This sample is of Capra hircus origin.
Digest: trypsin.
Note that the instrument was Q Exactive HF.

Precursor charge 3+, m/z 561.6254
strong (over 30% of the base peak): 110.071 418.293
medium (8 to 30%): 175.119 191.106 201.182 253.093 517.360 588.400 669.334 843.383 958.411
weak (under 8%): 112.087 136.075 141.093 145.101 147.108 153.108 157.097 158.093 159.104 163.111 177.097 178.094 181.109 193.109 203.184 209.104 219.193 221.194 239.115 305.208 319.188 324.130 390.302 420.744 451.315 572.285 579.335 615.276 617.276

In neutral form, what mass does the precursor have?
It is 1681.854 Da, since (m/z − 1.00728) × 3 gives that value.

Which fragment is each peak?
- 110.071: immonium H
- 418.293: b1
- 843.383: y6
- 588.400: b3
- 517.360: b2
- 175.119: y1
- 669.334: y5
- 253.093: int. HD
- 958.411: y7
- 420.744: b5++
- 136.075: immonium Y
- 158.093: y1-NH3
- 181.109: int. AH-CO
- 572.285: y4
- 209.104: int. AH
- 112.087: immonium R-NH3
- 390.302: a1
- 324.130: int. AHD

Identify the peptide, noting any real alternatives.
* (+304.21)-LVAHDC(+71.04)PSYFR, 0.90

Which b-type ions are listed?
b1, b2, b3 and b5.

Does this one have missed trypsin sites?
No.